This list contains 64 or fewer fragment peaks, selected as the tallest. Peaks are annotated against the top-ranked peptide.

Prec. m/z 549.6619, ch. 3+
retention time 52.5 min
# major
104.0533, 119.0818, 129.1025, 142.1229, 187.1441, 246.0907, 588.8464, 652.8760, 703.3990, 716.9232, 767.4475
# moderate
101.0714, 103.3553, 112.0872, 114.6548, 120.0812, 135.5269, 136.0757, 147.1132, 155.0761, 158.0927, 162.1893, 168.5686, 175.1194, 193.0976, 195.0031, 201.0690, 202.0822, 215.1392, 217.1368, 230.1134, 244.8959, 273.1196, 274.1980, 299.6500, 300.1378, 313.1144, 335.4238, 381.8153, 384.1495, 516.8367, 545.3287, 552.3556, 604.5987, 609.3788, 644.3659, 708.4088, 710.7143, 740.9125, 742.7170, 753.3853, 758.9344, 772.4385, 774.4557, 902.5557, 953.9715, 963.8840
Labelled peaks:
mz,ion
147.1132,y1
516.8367,y8 2+
552.3556,y9 2+
609.3788,y10 2+
716.9232,y12 2+
767.4475,y13 2+
215.1392,b2
129.1025,y1-H2O
902.5557,y7-NH3
708.4088,y12-NH3 2+
758.9344,y13-NH3 2+
187.1441,a2
273.1196,internal-SNA
101.0714,Q immonium
112.0872,R-NH3 immonium
136.0757,Y immonium
Shortlist: {"ITQSNAILRYLARK": "possible", "ITQSNAILRYIARK": "unlikely"}
Neutral mass: 1645.964 Da

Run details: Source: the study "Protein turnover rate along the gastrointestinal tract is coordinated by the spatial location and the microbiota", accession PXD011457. The specimen is from Mus musculus. Sample details: fraction: SAX fraction pH 3. Digestion protease: trypsin. Dissociation method: HCD.